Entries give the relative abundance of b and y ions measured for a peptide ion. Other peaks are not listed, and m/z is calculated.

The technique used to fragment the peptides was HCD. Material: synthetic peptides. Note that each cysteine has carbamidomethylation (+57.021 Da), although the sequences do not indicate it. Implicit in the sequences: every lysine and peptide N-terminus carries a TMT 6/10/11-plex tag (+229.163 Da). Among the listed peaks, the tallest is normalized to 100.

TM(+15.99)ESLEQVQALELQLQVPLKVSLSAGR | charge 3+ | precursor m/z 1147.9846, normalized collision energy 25
590.326 17 y6
628.898 50 y10++
678.432 17 y11++
799.004 17 y13++
919.575 17 y15++
1163.582 17 b8
1256.789 100 y10
1483.916 17 y12

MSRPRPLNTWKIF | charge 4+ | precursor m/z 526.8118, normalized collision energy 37
166.086 20 y1
279.170 16 y2
302.676 18 b3++
394.564 10 b8+++
428.247 18 b9+++
429.253 4 b5++
448.243 2 b2
490.273 25 b10+++
519.303 4 y6++
534.321 4 b7++
591.342 12 b8++
604.344 25 b3
609.359 100 b11+++
636.428 41 y3
641.866 14 b9++
647.054 8 b12+++
734.906 6 b10++
750.948 12 y10++
822.508 8 y4
923.555 2 y5

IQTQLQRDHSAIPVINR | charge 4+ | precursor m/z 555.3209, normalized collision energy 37
175.119 21 y1
289.162 3 y2
299.687 27 y5++
343.254 4 b1
402.246 23 y3
450.588 22 b9+++
471.313 7 b2
479.598 30 b10+++
501.314 20 y4
503.277 11 b11+++
540.972 2 b12+++
549.335 4 b7++
549.641 2 y14+++
572.361 3 b3
598.367 100 y5
606.849 25 b8++
675.378 18 b9++
700.419 5 b4
703.387 1 y12++
711.451 5 y6
718.894 16 b10++
754.413 38 b11++
759.929 1 y13++
782.488 3 y7
810.955 6 b12++
869.520 1 y8

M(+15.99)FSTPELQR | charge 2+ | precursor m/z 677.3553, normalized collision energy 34
175.119 100 y1
303.178 9 y2
377.206 29 b1
416.262 90 y3
524.274 11 b2
611.306 10 b3
642.357 78 y5
712.354 43 b4
743.405 22 y6
830.437 34 y7
938.449 31 b6
977.505 47 y8
1051.533 8 b7
1179.592 4 b8

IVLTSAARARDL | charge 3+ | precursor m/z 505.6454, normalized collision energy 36
132.102 6 y1
247.129 4 y2
343.254 34 b1
351.206 4 y6++
386.725 2 y7++
403.230 4 y3
442.323 100 b2
474.267 24 y4
480.765 11 y9++
521.335 6 b8++
537.307 11 y10++
555.407 65 b3
556.853 4 b9++
586.841 42 y11++
656.454 21 b4
701.405 5 y6
743.486 14 b5
814.524 4 b6

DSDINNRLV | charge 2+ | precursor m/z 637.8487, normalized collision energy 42
118.086 2 y1
231.170 6 y2
345.197 21 b1
387.271 5 y3
432.229 9 b2
501.314 4 y4
522.767 19 b7++
547.256 100 b3
579.309 2 b8++
615.357 6 y5
660.340 24 b4
728.441 34 y6
774.383 20 b5
843.468 3 y7
888.426 9 b6
930.500 20 y8

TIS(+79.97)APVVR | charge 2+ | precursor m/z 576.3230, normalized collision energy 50
175.119 100 y1
271.176 4 y5++
274.187 10 y2
331.218 30 b1
444.302 13 b2
470.309 13 y4
541.346 8 y5

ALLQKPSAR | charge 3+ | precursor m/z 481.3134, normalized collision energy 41
175.119 100 y1
246.156 10 y2
301.207 63 b1
333.188 5 y3
394.253 11 y5++
414.291 83 b2
430.241 66 y4
458.282 19 y6++
506.850 77 b5++
514.824 32 y7++
527.375 57 b3
555.376 2 b6++
571.366 32 y8++
598.892 17 b7++
655.434 40 b4
787.499 11 y5
915.557 16 y6
1028.641 13 y7

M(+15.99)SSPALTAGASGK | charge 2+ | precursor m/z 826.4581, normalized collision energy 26
376.276 16 y1
377.206 44 b1
433.297 24 y2
464.238 24 b2
520.329 31 y3
551.270 78 b3
591.366 11 y4
648.388 44 y5
820.473 61 y7
832.444 33 b6
1004.528 18 b8
1061.550 6 b9
1101.646 100 y10
1188.679 26 y11
1219.619 7 b11
1275.711 34 y12

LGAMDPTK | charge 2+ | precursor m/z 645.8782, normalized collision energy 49
343.254 37 b1
345.205 3 y4++
376.276 68 y1
400.276 43 b2
471.313 43 b3
477.323 18 y2
574.376 100 y3
602.353 13 b4
689.403 4 y4
717.380 43 b5
948.502 2 y7